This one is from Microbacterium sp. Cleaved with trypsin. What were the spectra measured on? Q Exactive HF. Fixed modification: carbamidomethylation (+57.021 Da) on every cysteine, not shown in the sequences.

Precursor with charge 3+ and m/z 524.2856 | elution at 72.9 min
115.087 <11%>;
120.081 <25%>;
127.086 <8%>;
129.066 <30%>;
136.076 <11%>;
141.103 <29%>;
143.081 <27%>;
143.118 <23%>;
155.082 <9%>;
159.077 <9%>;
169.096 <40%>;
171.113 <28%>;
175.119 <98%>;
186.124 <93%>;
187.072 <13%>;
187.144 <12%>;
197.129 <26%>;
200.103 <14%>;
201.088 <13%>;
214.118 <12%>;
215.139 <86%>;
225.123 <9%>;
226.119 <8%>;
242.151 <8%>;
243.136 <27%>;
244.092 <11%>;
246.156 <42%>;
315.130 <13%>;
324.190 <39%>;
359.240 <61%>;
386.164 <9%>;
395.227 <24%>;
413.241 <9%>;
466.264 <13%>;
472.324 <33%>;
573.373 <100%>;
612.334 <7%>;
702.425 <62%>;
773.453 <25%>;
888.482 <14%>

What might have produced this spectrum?
EIVAAAGADAETLLAR
Probability correct: 99%

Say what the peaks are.
115.087 → internal-AA-CO
129.066 → internal-AG
143.081 → internal-AA
143.118 → internal-VA-CO
159.077 → internal-AD-CO
171.113 → internal-VA
175.119 → y1
187.072 → internal-AD
200.103 → internal-AAG
201.088 → internal-AE
214.118 → internal-AAA
215.139 → a2
225.123 → b2-H2O
242.151 → internal-VAA
243.136 → b2
244.092 → internal-GAD
246.156 → y2
315.130 → internal-AGAD
324.190 → b3-H2O
359.240 → y3
395.227 → b4-H2O
413.241 → b4
466.264 → b5-H2O
472.324 → y4
573.373 → y5
612.334 → b7
702.425 → y6
773.453 → y7
888.482 → y8

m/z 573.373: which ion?
What appears at m/z 573.373 is y5, namely the last 5 residues (TLLAR), charge 1+.

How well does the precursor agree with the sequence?
The theoretical value, m/z 524.2860, yields a relative error of -0.8 ppm.

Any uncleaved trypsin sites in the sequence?
The peptide contains none.

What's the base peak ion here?
m/z 573.373, ion y5, the last 5 residues (TLLAR), charge 1+.